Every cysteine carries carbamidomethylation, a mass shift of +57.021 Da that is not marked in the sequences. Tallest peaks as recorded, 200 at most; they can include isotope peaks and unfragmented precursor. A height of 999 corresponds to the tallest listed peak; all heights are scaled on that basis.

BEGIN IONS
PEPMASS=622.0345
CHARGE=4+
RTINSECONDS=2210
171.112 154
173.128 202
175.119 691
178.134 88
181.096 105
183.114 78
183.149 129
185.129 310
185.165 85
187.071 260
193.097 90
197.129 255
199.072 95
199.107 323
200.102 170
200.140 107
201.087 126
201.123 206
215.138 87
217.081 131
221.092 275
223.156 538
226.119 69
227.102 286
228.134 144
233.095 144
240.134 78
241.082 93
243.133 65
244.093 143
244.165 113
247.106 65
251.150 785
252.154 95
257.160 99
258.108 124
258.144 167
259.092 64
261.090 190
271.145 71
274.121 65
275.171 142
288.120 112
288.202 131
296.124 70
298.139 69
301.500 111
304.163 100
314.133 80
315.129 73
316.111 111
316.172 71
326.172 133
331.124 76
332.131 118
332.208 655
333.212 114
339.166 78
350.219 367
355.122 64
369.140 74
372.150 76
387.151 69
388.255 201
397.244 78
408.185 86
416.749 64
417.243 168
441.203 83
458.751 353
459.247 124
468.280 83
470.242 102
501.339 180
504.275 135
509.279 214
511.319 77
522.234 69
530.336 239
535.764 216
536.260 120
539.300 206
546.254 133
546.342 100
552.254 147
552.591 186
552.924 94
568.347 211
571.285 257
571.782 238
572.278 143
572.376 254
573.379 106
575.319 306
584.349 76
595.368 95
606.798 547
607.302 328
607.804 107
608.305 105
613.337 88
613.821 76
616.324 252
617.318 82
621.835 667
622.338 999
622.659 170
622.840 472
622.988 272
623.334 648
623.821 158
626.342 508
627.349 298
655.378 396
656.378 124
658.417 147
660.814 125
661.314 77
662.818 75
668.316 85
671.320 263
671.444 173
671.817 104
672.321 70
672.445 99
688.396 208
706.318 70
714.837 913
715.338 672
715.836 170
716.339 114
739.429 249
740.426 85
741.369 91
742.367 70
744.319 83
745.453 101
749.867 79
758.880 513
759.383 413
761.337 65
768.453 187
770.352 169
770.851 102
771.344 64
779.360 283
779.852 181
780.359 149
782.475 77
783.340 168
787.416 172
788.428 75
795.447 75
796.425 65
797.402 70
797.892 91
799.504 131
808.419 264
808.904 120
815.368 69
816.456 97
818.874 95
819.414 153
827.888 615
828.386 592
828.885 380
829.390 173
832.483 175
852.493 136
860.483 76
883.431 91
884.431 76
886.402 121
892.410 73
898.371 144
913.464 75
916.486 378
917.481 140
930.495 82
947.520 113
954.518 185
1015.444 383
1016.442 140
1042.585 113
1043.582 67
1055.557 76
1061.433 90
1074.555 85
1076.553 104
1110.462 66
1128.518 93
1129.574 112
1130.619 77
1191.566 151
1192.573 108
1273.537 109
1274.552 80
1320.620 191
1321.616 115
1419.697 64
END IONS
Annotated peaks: 175.119: y1 +R, 468.280: y3 +HR, 797.402: y6 +AEE, 470.242: y8++ +AA, 535.764: y9++ +M, 571.285: y10++ +A, 606.798: y11++ +A, 671.320: y12++ +E, 714.837: y13++ +S, 779.360: y14++ +E, 827.888: y15++ +P, 552.254: y15+++, 892.410: y16++ +E, 185.129: b2 +AL, 316.172: b3 +M, 1273.537: b12, 662.818: y12-NH3++, 706.318: y13-NH3++, 770.352: y14-H2O++, 818.874: y15-H2O++, 258.108: int. EAG, 274.121: int. AAM, 288.120: int. SEA, 296.124: int. PES-H2O, 314.133: int. PES, 316.111: int. GEE, 332.131: int. MEA, 387.151: int. EAGE, 552.591: y15+++ isotope, 552.924: y15+++ 2nd isotope, 571.782: y10++ isotope, 572.278: y10++ 2nd isotope, 607.302: y11++ isotope, 607.804: y11++ 2nd isotope, 608.305: y11++ 3rd isotope, 671.817: y12++ isotope, 672.321: y12++ 2nd isotope, 715.338: y13++ isotope, 715.836: y13++ 2nd isotope, 716.339: y13++ 3rd isotope, 770.851: y14-H2O++ isotope, 828.386: y15++ isotope, 828.885: y15++ 2nd isotope, 829.390: y15++ 3rd isotope
Potential peptides: {"ALMEAGEEPESEAAMAAAEEHRR": "high"}
Mods: none
Monoisotopic mass: 2484.1009 Da
Matched intensity: 27%
Backbone bonds with an ion: 14 of 22
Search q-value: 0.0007
Order not fixed by the main ion series: A1-L2, E4-E7, A18-E20, H21-R22

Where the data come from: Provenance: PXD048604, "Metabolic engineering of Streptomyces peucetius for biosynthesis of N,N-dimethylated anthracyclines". The sample was taken from Streptomyces peucetius subsp. caesius. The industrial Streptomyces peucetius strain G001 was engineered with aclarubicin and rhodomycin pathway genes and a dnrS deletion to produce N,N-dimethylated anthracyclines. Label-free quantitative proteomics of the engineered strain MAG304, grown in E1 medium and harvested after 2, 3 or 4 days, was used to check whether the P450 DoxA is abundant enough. The protease here was trypsin. The peptide ions were fragmented by HCD; the mass spectrometer was Q Exactive HF.